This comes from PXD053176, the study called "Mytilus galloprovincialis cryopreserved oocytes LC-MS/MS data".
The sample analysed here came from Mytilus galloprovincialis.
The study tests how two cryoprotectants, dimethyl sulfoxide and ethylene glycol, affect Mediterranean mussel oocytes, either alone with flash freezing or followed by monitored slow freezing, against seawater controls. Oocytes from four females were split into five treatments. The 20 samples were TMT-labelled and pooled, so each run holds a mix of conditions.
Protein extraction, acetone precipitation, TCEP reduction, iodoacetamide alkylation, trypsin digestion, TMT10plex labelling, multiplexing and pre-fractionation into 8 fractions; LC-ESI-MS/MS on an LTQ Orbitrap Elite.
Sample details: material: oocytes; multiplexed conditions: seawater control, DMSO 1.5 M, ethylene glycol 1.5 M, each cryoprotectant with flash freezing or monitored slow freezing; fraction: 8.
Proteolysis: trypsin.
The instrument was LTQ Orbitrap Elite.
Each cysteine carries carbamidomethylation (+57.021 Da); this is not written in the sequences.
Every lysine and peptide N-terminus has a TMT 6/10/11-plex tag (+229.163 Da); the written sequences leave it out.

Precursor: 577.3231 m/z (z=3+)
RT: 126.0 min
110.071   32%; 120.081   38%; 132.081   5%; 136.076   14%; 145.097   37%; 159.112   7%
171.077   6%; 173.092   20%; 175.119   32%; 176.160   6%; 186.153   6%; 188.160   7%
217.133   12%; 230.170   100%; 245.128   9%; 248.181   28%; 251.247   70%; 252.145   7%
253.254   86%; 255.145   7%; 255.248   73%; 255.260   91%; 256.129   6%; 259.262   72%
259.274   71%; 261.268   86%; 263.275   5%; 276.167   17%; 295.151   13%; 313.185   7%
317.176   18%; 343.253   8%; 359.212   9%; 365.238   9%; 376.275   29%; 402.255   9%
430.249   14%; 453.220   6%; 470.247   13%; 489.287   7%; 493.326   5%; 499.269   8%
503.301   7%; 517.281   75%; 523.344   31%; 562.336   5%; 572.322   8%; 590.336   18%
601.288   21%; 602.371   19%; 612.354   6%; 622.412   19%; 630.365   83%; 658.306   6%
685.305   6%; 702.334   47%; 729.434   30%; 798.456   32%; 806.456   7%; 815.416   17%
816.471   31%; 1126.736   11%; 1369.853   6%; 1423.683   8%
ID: EASLVSVITMSAHR
Posterior probability: 0.99
Not ruled out: none close
Modifications: only the fixed ones
Precursor error: +4.6 ppm
Explained intensity: 38%
Bond coverage: 11 of 13
Species: Mytilus galloprovincialis
Precursor neutral mass: 1728.947 Da
Marked peaks: 175.119 is y1 +R | 470.247 is y4 +SAH | 601.288 is y5 +M | 702.334 is y6 +T | 815.416 is y7 +I | 359.212 is b1 +E | 430.249 is b2 +A | 517.281 is b3 +S | 630.365 is b4 +L | 729.434 is b5 +V | 816.471 is b6 +S | 295.151 is y2-17 | 453.220 is y4-17 | 685.305 is y6-17 | 499.269 is b3-18 | 612.354 is b4-18 | 798.456 is b6-18 | 402.255 is a2 | 489.287 is a3 | 602.371 is a4 | 110.071 is imm H | 230.170 is whole tag